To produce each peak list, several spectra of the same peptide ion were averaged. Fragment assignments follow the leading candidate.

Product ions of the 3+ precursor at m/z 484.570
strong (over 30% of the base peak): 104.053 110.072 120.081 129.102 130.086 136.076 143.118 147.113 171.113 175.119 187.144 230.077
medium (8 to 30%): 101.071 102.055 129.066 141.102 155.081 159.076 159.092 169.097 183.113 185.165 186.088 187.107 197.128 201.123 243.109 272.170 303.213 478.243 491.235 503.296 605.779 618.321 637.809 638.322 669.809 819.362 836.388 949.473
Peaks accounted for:
  175.12 y1 +R
  303.21 y2 +K
  503.30 y4 +AE
  618.32 y5 +D
  836.39 y6 +W[+31.9898]
  949.47 y7 +I
  605.78 y9++ +NM[+15.9949]
  669.81 y11++ +GA
  171.11 b2 +IG
  819.36 y6-NH3
  637.81 y11-CH4SO++
  143.12 a2
  243.11 internal GAN
  102.06 Imm-E
  104.05 Imm-M
  159.09 Imm-W
Rank 1: IGANM[+15.9949]IW[+31.9898]DAEKR
Estimated confidence: secure
Close rivals: none found
Elemental formula: C61H98N18O21S; Backbone bonds with an ion: 9 of 11; Source protein: Cysteine synthase A (cysK, P0ABK5); Position in protein: 45-56; Stretches of unproven order: N4-M5, A9-E10

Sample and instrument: Organism: Escherichia coli. The fragmentation method was HCD.